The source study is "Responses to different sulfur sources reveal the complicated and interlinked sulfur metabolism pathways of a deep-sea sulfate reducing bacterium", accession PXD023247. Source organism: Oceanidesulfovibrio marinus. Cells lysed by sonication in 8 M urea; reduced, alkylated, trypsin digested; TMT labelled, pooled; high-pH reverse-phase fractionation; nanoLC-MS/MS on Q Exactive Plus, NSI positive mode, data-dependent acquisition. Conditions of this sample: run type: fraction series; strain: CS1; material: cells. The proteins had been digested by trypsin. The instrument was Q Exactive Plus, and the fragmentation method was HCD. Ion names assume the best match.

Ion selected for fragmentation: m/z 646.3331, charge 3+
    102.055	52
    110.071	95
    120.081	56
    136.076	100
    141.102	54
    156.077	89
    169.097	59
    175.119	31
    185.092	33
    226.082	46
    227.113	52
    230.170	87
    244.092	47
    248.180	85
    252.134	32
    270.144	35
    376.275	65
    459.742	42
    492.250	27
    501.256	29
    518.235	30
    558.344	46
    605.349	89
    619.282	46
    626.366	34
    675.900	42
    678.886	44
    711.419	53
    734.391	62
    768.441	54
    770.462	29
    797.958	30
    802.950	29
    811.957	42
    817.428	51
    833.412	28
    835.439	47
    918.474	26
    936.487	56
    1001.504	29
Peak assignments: 136.076 immonium Y; 110.071 immonium H; 156.077 y1; 605.349 b3; 230.170 cleaved tag; 734.391 b4; 169.097 int(PA); 120.081 immonium F; 936.487 b6; 141.102 int(PA-CO); 102.055 immonium E; 227.113 y2; 817.428 b5-H2O; 835.439 b5; 619.282 y5; 270.144 int(TPA); 252.134 int(TPA-H2O); 518.235 y4; 1001.504 y9; 501.256 y9++; 833.412 y7; 492.250 y9-H2O++; 918.474 b6-H2O
Possible peptides:
- (tmt)-FLDETTPATLTYQAH (confident, 99%)
Modifications: a TMT 6/10/11-plex tag on the N-terminus
Elemental formula: C85[13C]4H134N19[15N]O28
Monoisotopic mass: 1935.9781 Da
Explained intensity: 62%
Cleavage: one end was not made by the enzyme
Order taken from the database: F1-D3, P7-A8, T9-L10, Y12-Q13